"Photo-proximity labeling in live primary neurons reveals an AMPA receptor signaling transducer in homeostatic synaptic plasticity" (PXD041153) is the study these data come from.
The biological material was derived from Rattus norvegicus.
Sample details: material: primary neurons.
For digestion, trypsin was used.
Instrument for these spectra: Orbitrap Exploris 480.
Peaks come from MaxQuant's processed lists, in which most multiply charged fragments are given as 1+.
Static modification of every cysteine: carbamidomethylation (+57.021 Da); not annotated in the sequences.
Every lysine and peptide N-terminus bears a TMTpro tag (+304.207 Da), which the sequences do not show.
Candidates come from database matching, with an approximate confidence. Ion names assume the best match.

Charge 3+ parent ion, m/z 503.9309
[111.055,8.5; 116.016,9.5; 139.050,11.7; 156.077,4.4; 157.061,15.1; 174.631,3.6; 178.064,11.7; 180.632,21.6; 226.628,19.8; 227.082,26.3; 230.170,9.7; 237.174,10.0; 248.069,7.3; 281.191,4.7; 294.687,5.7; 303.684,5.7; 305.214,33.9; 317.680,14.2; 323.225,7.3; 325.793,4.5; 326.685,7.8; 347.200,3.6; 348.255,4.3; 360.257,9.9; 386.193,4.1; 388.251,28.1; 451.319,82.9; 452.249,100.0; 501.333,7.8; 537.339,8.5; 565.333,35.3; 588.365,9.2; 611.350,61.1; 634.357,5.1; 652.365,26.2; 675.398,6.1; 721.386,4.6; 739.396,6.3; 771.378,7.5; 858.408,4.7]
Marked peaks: 451.319 [y1] | 611.350 [y2] | 771.378 [y3] | 386.193 [y3^2] | 858.408 [y4] | 452.249 [b1] | 565.333 [b2] | 652.365 [b3] | 739.396 [b4] | 501.333 [b2-CH4SO] | 588.365 [b3-CH4SO] | 634.357 [b3-H2O] | 675.398 [b4-CH4SO] | 721.386 [b4-H2O] | 537.339 [a2] | 248.069 [int(SC)] | 305.214 [intact tag]
Proposed peptides:
- M(+15.99)LSSCCK, 0.99
Calculated monoisotopic mass: 1508.7646 Da
Precursor mass error: +4.1 ppm
Intensity explained: 62%
Backbone bonds with an ion: 6 of 6
Observed mass: 1508.771 Da
Stretches of unproven order: none